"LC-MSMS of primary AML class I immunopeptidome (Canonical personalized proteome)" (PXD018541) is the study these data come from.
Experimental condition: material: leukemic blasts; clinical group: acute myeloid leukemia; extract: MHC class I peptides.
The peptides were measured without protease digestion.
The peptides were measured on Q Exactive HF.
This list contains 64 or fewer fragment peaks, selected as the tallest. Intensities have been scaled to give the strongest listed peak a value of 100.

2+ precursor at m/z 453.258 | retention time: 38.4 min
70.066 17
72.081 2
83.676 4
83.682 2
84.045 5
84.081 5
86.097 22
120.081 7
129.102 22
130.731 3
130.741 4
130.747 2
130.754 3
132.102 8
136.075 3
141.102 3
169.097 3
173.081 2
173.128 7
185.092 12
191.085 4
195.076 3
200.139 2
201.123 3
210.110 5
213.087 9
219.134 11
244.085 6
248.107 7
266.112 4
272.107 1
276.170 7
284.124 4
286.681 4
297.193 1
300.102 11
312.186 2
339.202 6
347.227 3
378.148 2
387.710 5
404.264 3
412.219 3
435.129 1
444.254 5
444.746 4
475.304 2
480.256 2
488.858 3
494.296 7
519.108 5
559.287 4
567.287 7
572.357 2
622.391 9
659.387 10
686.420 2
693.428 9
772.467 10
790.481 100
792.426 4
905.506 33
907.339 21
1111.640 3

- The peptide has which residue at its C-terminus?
  Leucine or isoleucine [L/I].

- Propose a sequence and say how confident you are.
    DPAKFKSI, probability 99%

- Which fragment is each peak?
    70.066 P immonium
  84.081 K-NH3 immonium
  86.097 L/I immonium
  120.081 F immonium
  132.102 y_1
  141.102 internal-PA-CO
  169.097 internal-PA
  185.092 a_2
  195.076 b_2-H2O
  200.139 internal-AK
  201.123 y_2-H2O
  213.087 b_2
  219.134 y_2
  266.112 b_3-H2O
  276.170 internal-KF
  284.124 b_3
  297.193 internal-PAK
  347.227 y_3
  387.710 b_7++
  404.264 internal-KFK
  412.219 b_4
  444.254 parent-H2O++
  444.746 parent-NH3++
  475.304 internal-AKFK
  494.296 y_4
  559.287 b_5
  572.357 internal-PAKFK
  622.391 y_5
  659.387 internal-PAKFKS
  693.428 y_6
  772.467 y_7-H2O
  790.481 y_7
  905.506 parent

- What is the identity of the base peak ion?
  m/z 790.481 is identified as y_7, representing the last 7 residues (PAKFKSI), charge 1+.

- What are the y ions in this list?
  y1, y2, y3, y4, y5, y6 and y7.